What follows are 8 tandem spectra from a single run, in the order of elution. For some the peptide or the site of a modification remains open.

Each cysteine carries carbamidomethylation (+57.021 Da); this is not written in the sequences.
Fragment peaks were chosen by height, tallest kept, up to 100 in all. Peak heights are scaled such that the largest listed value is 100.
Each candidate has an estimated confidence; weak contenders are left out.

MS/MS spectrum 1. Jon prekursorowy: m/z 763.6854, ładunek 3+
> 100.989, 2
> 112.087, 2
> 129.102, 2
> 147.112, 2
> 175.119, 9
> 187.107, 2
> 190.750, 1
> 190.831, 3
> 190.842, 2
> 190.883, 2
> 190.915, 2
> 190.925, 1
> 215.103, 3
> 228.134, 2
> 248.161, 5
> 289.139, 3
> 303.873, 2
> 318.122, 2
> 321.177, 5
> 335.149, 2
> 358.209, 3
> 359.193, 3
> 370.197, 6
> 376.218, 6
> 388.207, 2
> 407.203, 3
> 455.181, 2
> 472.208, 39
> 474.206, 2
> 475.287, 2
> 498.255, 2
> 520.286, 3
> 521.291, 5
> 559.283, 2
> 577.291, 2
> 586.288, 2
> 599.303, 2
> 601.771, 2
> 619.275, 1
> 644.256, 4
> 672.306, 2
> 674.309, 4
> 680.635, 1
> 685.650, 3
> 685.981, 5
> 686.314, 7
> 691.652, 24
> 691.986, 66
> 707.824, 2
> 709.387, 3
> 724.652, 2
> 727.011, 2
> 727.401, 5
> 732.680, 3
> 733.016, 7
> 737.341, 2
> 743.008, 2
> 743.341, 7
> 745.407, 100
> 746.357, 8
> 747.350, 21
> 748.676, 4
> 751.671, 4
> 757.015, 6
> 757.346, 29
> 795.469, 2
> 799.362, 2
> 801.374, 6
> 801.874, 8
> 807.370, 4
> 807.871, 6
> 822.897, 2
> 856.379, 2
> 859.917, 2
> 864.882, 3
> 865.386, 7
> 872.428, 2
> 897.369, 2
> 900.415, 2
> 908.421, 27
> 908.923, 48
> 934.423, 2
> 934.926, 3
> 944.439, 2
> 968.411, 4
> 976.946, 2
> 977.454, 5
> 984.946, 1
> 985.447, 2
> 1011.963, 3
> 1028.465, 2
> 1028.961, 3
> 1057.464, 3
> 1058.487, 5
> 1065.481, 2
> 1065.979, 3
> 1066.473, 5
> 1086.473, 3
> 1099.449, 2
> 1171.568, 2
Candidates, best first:
1. VDSTRDQAANLMANRGDHCR via the M+2 peak (0.99)
PTMs: only the fixed ones; Elemental formula: C88H147N35O33S2; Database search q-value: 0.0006; Organism: Homo sapiens
Identified fragments:
175.119	y1
335.149	y2
472.208	y3
644.256	y5
672.306	y11²⁺
707.824	y12²⁺
743.341	y13²⁺
807.370	y14²⁺
864.882	y15²⁺
691.652	y18³⁺
215.103	b2
559.283	b5
674.309	b6
944.439	b9
1058.487	b10
1171.568	b11
586.288	b11²⁺
908.421	b17²⁺
976.946	b18²⁺
318.122	y2-NH3
455.181	y3-NH3
897.369	y7-NH3
968.411	y8-NH3
1099.449	y9-NH3
934.423	y16-NH3²⁺
984.946	y17-NH3²⁺
1028.465	y18-NH3²⁺
856.379	b8-NH3
187.107	a2
757.015	p-H2O³⁺
757.346	p-NH3³⁺
112.087	immonium R-NH3
691.986	y18³⁺ isotope
807.871	y14²⁺ isotope
865.386	y15²⁺ isotope
908.923	b17²⁺ isotope
934.926	y16-NH3²⁺ isotope
977.454	b18²⁺ isotope
985.447	y17-NH3²⁺ isotope
1028.961	y18-NH3²⁺ isotope

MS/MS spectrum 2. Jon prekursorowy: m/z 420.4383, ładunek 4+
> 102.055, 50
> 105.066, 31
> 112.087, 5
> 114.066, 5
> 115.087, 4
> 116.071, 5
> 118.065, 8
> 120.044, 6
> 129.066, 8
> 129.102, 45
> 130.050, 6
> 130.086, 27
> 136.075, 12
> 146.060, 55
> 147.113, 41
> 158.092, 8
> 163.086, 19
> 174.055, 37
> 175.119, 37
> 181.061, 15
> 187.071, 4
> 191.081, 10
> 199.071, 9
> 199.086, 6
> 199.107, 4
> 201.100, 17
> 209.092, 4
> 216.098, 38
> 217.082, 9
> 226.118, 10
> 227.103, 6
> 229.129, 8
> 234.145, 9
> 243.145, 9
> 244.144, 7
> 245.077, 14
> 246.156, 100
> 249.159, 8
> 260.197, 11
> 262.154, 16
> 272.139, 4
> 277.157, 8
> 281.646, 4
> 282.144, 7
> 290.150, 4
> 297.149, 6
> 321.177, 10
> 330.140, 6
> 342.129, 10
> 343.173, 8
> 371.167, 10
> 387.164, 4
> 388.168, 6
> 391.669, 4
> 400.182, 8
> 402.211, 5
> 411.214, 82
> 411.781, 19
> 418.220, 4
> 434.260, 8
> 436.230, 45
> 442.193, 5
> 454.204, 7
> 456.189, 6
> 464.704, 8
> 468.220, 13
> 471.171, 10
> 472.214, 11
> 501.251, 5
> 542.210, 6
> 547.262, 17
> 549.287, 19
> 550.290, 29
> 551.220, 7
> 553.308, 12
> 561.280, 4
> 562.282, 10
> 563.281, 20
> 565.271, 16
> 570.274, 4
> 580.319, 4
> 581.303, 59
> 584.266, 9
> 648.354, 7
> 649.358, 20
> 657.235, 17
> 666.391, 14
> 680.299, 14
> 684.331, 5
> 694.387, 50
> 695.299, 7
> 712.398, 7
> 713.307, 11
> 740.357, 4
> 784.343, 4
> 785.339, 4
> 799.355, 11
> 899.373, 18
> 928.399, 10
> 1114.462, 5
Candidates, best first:
1. SQNKPEDEADEW(kyn)AR (0.90)
PTMs: oxidation to kynurenine on W12; Elemental formula: C68H103N21O29; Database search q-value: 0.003; Organism: Homo sapiens
Identified fragments:
175.119	y1
246.156	y2
436.230	y3
565.271	y4
680.299	y5
216.098	b2
330.140	b3
684.331	b6
799.355	b7
400.182	b7²⁺
928.399	b8
464.704	b8²⁺
1114.462	b10
158.092	y1-NH3
229.129	y2-NH3
418.220	y3-H2O
547.262	y4-H2O
199.071	b2-NH3
391.669	b7-NH3²⁺
456.189	b8-NH3²⁺
342.129	int PED
471.171	int PEDE
542.210	int PEDEA
657.235	int PEDEAD
102.055	immonium E
112.087	immonium R-NH3

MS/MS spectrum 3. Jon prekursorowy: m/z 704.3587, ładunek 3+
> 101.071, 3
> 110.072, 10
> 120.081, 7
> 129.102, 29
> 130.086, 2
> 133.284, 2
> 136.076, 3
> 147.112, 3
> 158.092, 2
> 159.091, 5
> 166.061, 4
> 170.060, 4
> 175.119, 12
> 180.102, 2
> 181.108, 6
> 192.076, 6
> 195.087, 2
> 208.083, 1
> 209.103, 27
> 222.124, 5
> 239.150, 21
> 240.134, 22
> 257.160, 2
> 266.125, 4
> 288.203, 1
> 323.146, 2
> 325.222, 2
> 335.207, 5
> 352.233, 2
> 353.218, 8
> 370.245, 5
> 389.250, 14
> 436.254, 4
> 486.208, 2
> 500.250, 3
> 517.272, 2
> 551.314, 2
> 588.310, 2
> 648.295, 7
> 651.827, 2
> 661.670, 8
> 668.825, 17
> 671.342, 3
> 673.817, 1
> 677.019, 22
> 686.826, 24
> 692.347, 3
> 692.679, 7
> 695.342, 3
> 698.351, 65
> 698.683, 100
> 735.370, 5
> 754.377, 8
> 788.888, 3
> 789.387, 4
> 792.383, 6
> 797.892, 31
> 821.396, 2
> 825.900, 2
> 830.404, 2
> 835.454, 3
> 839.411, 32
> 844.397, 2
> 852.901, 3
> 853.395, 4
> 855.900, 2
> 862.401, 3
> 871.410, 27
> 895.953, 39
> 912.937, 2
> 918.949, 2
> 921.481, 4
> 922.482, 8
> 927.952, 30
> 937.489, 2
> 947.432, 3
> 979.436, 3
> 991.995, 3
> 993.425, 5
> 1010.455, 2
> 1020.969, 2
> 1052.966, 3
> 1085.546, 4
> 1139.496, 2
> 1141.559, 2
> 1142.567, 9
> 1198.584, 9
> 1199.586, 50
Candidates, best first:
1. QKIM(ox)SVIREW(diox)GSGSDTLR (0.90)
PTMs: oxidation on M4 and dioxidation on W10; Elemental formula: C88H147N27O31S; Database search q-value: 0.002; Organism: Homo sapiens
Identified fragments:
175.119	y1
288.203	y2
389.250	y3
735.370	y7
792.383	y8
1010.455	y9
1139.496	y10
648.295	y11²⁺
754.377	y13²⁺
797.892	y14²⁺
871.410	y15²⁺
927.952	y16²⁺
991.995	y17²⁺
661.670	y17³⁺
257.160	b2
370.245	b3
517.272	b4
551.314	b9²⁺
158.092	y1-NH3
993.425	y9-NH3
788.888	y14-H2O²⁺
789.387	y14-NH3²⁺
839.411	y15-CH4SO²⁺
862.401	y15-H2O²⁺
895.953	y16-CH4SO²⁺
918.949	y16-H2O²⁺
239.150	b2-H2O
240.134	b2-NH3
120.081	b2-H2O²⁺
352.233	b3-H2O
353.218	b3-NH3
500.250	b4-NH3
651.827	b10-NH3²⁺
852.901	b15-H2O²⁺
853.395	b15-NH3²⁺
101.071	a1
698.351	p-H2O³⁺
698.683	p-NH3³⁺
159.091	immonium W

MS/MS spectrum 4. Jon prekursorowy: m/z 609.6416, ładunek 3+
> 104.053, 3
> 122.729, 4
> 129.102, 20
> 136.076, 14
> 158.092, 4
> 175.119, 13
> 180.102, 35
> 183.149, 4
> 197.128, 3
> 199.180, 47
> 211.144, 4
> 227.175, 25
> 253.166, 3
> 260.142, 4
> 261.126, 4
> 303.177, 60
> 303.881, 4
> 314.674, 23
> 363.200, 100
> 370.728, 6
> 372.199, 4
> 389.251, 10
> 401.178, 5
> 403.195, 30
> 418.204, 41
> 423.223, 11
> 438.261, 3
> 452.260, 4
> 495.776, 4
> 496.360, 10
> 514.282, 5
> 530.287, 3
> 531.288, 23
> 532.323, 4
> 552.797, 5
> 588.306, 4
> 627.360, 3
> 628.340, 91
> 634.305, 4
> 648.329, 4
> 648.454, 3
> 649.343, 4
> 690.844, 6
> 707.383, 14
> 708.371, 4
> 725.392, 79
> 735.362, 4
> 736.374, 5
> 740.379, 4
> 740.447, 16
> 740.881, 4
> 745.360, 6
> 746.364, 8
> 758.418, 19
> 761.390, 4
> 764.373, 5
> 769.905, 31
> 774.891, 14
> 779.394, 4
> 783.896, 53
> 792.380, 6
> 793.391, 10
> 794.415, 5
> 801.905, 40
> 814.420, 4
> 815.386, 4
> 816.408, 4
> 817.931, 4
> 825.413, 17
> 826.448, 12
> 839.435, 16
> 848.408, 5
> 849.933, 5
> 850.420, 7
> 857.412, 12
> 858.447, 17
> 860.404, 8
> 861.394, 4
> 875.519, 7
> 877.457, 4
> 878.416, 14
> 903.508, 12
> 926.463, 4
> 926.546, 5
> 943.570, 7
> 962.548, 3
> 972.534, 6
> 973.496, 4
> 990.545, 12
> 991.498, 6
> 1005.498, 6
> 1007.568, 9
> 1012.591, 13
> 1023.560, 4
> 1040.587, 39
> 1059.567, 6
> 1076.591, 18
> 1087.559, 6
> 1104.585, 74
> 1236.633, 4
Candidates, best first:
1. IM(ox)SVIREW(kyn)GSGSDTLR (0.40)
Identified fragments:
175.119	y1
389.251	y3
648.329	y6
735.362	y7
792.380	y8
634.305	y11²⁺
690.844	y12²⁺
740.379	y13²⁺
783.896	y14²⁺
857.412	y15²⁺
261.126	b2
158.092	y1-NH3
774.891	y14-H2O²⁺
825.413	y15-CH4SO²⁺
848.408	y15-H2O²⁺
197.128	b2-CH4SO
588.306	p-CH4SO³⁺
104.053	immonium M
740.881	y13²⁺ isotope

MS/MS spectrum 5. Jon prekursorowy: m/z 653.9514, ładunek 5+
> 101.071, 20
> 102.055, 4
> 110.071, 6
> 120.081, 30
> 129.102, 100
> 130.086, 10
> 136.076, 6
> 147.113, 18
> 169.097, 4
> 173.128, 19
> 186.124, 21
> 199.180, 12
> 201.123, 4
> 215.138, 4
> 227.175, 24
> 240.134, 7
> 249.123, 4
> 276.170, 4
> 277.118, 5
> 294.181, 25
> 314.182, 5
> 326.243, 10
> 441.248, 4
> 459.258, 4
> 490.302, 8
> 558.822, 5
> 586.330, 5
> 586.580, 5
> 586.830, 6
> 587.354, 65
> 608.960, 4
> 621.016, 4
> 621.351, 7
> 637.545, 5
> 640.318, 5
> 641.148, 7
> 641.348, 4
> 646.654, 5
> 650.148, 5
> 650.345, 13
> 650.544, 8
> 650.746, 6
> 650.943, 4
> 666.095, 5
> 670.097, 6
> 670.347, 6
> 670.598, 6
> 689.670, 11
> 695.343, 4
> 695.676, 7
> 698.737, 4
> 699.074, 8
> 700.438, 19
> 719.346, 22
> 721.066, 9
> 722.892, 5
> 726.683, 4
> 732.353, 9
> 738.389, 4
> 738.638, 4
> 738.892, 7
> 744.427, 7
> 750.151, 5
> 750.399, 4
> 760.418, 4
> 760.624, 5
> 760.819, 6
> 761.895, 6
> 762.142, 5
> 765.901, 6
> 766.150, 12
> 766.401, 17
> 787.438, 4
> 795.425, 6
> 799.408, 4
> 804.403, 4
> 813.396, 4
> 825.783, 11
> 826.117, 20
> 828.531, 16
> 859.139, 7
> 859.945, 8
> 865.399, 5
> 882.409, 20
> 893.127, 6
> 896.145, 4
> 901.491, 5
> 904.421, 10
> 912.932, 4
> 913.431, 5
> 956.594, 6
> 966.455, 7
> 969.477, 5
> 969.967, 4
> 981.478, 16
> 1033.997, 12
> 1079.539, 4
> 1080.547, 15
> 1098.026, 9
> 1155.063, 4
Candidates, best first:
1. GKQTM(ox)QVDEHARPQTTLEQLQKLPPVFK via the M+2 peak (0.98)
PTMs: oxidation on M5; Elemental formula: C143H235N41O44S; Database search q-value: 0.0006; Organism: Homo sapiens
Identified fragments:
147.113	y1
294.181	y2
490.302	y4
587.354	y5
700.438	y6
828.531	y7
956.594	y8
698.737	y18³⁺
744.427	y19³⁺
787.438	y20³⁺
825.783	y21³⁺
901.491	y23³⁺
186.124	b2
314.182	b3
904.421	b8
912.932	b16²⁺
608.960	b16³⁺
969.477	b17²⁺
646.654	b17³⁺
1033.997	b18²⁺
689.670	b18³⁺
1098.026	b19²⁺
732.353	b19³⁺
893.127	b23³⁺
129.102	y1-H2O
130.086	y1-NH3
276.170	y2-H2O
169.097	b2-NH3
650.148	p-NH3⁵⁺
441.248	int PPVF
101.071	immonium Q
102.055	immonium E
110.071	immonium H
120.081	immonium F
650.345	p-NH3⁵⁺ isotope
650.544	p-NH3⁵⁺ 2nd isotope
650.746	p-NH3⁵⁺ 3rd isotope
699.074	y18³⁺ isotope
826.117	y21³⁺ isotope
913.431	b16²⁺ isotope

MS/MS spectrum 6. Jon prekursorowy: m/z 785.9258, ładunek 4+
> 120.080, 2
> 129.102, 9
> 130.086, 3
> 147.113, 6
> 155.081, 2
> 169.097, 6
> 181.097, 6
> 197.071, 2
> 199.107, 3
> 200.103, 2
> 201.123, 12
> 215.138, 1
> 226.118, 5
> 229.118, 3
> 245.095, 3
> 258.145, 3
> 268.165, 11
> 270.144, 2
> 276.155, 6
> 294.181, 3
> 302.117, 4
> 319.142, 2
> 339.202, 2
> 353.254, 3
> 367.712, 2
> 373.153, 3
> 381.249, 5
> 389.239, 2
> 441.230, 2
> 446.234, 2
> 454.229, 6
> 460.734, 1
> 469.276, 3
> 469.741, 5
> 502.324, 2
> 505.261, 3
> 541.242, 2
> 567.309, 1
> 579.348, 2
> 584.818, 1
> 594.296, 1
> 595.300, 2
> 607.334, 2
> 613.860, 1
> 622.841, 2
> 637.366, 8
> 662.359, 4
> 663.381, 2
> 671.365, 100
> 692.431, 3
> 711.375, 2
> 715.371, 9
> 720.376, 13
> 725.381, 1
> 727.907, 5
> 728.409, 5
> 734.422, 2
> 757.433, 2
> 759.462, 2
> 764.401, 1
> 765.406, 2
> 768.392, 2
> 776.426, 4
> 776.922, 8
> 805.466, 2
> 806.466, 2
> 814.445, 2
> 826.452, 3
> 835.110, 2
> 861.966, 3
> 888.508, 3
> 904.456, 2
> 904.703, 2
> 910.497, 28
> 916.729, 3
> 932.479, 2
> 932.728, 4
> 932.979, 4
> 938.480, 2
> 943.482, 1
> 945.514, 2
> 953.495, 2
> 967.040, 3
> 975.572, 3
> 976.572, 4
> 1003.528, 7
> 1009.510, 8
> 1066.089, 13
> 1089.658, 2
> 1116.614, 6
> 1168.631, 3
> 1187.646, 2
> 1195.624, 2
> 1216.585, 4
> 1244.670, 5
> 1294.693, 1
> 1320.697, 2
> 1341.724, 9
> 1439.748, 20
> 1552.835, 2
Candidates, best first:
1. KAPATPAPM(ox)GAPTLPAVIPSSPKEVPATPSSR via the M+1 peak (0.99)
PTMs: oxidation on M9; Elemental formula: C139H231N37O43S; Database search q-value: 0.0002; Organism: Homo sapiens
Identified fragments:
446.234	y4
715.371	y7
814.445	y8
943.482	y9
1168.631	y11
584.818	y11²⁺
1439.748	y14
720.376	y14²⁺
1552.835	y15
776.922	y15²⁺
826.452	y16²⁺
861.966	y17²⁺
910.497	y18²⁺
607.334	y18³⁺
967.040	y19²⁺
1066.089	y21²⁺
835.110	y25³⁺
469.276	b5
637.366	b7
734.422	b8
367.712	b8²⁺
441.230	b9²⁺
938.480	b10
469.741	b10²⁺
1009.510	b11
505.261	b11²⁺
1320.697	b14
711.375	y14-H2O²⁺
460.734	b10-H2O²⁺
945.514	b11-CH4SO
595.300	b13-H2O²⁺
226.118	int GAP
268.165	int PAV
270.144	int PAT
302.117	int PM(ox)G
373.153	int APM(ox)G
381.249	int LPAV
454.229	int PATPS
541.242	int PAPM(ox)GA
579.348	int PTLPAV

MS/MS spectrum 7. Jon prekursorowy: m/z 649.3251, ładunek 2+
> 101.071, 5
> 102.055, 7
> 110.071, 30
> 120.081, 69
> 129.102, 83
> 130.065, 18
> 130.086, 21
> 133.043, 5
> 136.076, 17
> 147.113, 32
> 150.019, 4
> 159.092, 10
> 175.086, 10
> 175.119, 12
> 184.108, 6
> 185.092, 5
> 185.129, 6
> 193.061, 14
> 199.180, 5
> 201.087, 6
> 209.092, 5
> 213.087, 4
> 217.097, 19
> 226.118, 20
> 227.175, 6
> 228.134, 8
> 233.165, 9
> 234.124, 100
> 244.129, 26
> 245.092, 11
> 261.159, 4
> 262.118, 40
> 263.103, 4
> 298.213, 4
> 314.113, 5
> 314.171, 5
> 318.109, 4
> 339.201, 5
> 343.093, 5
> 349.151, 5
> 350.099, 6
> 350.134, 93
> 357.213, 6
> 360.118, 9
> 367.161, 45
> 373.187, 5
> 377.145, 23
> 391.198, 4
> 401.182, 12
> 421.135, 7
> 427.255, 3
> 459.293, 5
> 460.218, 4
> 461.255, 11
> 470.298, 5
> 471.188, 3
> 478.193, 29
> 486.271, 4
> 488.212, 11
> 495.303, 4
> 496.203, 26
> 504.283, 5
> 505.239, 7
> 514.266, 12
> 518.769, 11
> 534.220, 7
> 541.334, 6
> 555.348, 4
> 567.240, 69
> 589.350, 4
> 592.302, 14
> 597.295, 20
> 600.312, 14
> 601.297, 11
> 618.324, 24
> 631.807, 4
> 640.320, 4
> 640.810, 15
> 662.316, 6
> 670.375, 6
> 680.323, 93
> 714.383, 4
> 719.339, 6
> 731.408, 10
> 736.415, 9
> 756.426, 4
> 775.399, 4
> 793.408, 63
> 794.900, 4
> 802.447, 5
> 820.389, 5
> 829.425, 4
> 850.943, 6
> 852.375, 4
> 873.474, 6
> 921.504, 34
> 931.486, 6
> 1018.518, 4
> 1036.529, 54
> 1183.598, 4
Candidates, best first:
1. NFDKLVSEW(diox)K (0.75)
Identified fragments:
147.113	y1
680.323	y5
793.408	y6
921.504	y7
461.255	y7²⁺
1036.529	y8
518.769	y8²⁺
1183.598	y9
592.302	y9²⁺
262.118	b2
377.145	b3
505.239	b4
618.324	b5
129.102	y1-H2O
130.086	y1-NH3
662.316	y5-H2O
775.399	y6-H2O
1018.518	y8-H2O
245.092	b2-NH3
360.118	b3-NH3
488.212	b4-NH3
600.312	b5-H2O
601.297	b5-NH3
234.124	a2
349.151	a3
640.320	p-H2O²⁺
640.810	p-NH3²⁺
244.129	int DK
263.103	int FD
357.213	int DKL
391.198	int FDK
504.283	int FDKL
534.220	int VSEW(diox)
102.055	immonium E
120.081	immonium F
159.092	immonium W

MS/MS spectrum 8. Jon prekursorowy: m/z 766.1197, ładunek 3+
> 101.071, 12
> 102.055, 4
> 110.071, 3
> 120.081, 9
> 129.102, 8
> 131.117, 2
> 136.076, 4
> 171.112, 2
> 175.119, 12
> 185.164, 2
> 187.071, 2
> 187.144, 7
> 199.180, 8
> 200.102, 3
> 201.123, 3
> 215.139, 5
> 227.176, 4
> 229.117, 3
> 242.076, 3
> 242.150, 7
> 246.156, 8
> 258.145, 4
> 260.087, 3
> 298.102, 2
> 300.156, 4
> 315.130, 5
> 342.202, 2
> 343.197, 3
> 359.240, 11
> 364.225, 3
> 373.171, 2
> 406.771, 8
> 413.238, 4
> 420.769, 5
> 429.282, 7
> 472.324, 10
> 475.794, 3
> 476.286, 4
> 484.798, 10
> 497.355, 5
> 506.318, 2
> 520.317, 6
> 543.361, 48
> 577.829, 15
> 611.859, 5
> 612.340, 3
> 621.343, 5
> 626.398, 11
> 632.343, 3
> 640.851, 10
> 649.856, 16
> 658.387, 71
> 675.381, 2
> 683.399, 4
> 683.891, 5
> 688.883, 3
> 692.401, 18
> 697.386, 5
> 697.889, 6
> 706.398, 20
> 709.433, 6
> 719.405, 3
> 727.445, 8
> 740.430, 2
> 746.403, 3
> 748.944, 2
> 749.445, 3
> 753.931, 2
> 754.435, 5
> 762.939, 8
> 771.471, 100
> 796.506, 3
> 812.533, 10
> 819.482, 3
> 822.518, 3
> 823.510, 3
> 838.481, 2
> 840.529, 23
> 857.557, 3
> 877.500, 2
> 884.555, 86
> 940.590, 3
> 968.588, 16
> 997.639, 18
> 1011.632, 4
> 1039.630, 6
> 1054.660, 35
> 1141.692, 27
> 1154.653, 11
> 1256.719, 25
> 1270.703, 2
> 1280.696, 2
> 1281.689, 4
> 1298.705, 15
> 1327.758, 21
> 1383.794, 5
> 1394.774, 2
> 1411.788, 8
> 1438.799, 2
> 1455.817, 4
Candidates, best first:
1. KRLVETLQADSGLLLDALLAR via the M+1 peak (0.99)
PTMs: none; Elemental formula: C101H179N29O31; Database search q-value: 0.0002; Organism: Homo sapiens
Identified fragments:
175.119	y1
246.156	y2
359.240	y3
472.324	y4
543.361	y5
658.387	y6
771.471	y7
884.555	y8
997.639	y9
1054.660	y10
1141.692	y11
1256.719	y12
1327.758	y13
1455.817	y14
497.355	b4
626.398	b5
727.445	b6
364.225	b6²⁺
840.529	b7
420.769	b7²⁺
968.588	b8
484.798	b8²⁺
1039.630	b9
520.317	b9²⁺
1154.653	b10
577.829	b10²⁺
621.343	b11²⁺
1298.705	b12
649.856	b12²⁺
1411.788	b13
706.398	b13²⁺
762.939	b14²⁺
819.482	b15²⁺
1438.799	y14-NH3
719.405	y14-H2O²⁺
709.433	b6-H2O
822.518	b7-H2O
823.510	b7-NH3
475.794	b8-H2O²⁺
476.286	b8-NH3²⁺
612.340	b11-H2O²⁺
1280.696	b12-H2O
1281.689	b12-NH3
640.851	b12-H2O²⁺
1394.774	b13-NH3
697.386	b13-H2O²⁺
697.889	b13-NH3²⁺
753.931	b14-H2O²⁺
812.533	a7
940.590	a8
1011.632	a9
1270.703	a12
1383.794	a13
171.112	int GL
187.071	int AD
187.144	int TL-CO
199.180	int LL-CO
200.102	int QA
201.123	int VE-CO
215.139	int TL
227.176	int LL
229.117	int VE
242.076	int DSG-H2O
242.150	int LQ
258.145	int SGL
260.087	int DSG
300.156	int LDA
315.130	int QAD
342.202	int LVE
343.197	int TLQ
373.171	int DSGL
413.238	int LLDA
101.071	immonium Q
102.055	immonium E
754.435	b14-H2O²⁺ isotope

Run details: Sample origin: Homo sapiens. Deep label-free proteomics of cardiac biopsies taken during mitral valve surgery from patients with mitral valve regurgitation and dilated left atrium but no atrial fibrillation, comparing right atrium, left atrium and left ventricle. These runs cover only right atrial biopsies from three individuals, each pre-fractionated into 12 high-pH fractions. Digestion: trypsin. For these measurements the instrument was Q Exactive and fragmentation was done by HCD.